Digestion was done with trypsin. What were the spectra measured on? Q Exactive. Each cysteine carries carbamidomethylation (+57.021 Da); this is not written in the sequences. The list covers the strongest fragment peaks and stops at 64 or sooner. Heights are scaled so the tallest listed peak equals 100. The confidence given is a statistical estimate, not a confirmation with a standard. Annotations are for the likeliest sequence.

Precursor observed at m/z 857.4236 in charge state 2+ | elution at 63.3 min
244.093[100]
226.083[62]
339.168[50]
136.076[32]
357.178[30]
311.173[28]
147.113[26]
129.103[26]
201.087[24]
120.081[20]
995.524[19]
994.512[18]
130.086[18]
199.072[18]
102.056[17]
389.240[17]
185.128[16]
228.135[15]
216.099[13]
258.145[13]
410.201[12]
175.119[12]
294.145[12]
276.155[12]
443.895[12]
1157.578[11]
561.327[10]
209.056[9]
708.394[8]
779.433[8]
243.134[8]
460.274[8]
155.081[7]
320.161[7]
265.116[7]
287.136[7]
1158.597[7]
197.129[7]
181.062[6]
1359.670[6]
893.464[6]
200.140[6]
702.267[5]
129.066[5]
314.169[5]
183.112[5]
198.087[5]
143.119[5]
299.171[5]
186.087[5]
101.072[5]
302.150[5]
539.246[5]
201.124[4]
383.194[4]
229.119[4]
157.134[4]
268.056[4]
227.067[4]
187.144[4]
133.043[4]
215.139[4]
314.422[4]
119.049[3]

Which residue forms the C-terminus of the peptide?
Lysine, written K.

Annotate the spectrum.
| m/z | ion |
|---|---|
| 147.113 | y(1) |
| 276.155 | y(2) |
| 389.240 | y(3) |
| 460.274 | y(4) |
| 561.327 | y(5) |
| 708.394 | y(6) |
| 779.433 | y(7) |
| 893.464 | y(8) |
| 994.512 | y(9) |
| 1157.578 | y(10) |
| 244.093 | b(2) |
| 357.178 | b(3) |
| 129.103 | y(1)-18 |
| 130.086 | y(1)-17 |
| 258.145 | y(2)-18 |
| 226.083 | b(2)-18 |
| 227.067 | b(2)-17 |
| 339.168 | b(3)-18 |
| 410.201 | b(4)-18 |
| 539.246 | b(5)-18 |
| 102.056 | a(1) |
| 216.099 | a(2) |
| 157.134 | internal-LA-28 |
| 185.128 | internal-LA |
| 186.087 | internal-NA |
| 200.140 | internal-NL-28 |
| 201.087 | internal-AE |
| 215.139 | internal-LE-28 |
| 228.135 | internal-NL |
| 243.134 | internal-LE |
| 265.116 | internal-YT |
| 287.136 | internal-TNA |
| 299.171 | internal-NLA |
| 302.150 | internal-AFT-18 |
| 314.169 | internal-LAE |
| 320.161 | internal-AFT |
| 120.081 | imm(F) |
| 136.076 | imm(Y) |
| 995.524 | y(9) M+1 |

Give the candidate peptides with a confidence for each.
#1 ENLAEYTNAFTALEK (confidence 0.99)

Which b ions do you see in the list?
b2 and b3.

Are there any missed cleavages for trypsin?
None were missed.